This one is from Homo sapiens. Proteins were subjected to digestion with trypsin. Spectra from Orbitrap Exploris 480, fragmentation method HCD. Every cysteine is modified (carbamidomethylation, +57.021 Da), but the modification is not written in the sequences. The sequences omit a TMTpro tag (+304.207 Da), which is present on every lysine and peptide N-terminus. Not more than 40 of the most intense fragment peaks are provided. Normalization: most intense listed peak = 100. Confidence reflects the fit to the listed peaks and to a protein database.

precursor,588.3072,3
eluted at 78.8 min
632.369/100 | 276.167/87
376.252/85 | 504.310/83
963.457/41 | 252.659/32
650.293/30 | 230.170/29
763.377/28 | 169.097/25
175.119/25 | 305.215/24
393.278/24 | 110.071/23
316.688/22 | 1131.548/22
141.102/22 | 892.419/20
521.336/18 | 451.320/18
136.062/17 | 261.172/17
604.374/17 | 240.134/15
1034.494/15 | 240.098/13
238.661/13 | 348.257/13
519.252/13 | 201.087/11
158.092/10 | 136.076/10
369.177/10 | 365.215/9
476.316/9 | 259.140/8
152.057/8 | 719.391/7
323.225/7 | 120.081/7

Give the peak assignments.
175.119	y(1) +R
276.167	y(2) +T
519.252	y(4) +QD
650.293	y(5) +M
763.377	y(6) +L
892.419	y(7) +E
963.457	y(8) +A
1034.494	y(9) +A
1131.548	y(10) +P
376.252	b(1) +A
504.310	b(2) +Q
632.369	b(3) +Q
158.092	y(1)-NH3
259.140	y(2)-NH3
348.257	a(1)
476.316	a(2)
604.374	a(3)
141.102	internal PA-CO
169.097	internal PA
201.087	internal AE
240.134	internal PAA
369.177	internal PAAE
305.215	tag ion

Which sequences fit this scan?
{"AQQPAAELMQDTR": "confident"}

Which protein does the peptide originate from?
Tripartite motif-containing protein 26 (TRIM26, Q12899), residues 246 to 258.

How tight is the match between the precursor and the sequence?
The mass error is -0.4 ppm, as the calculated m/z is 588.3074.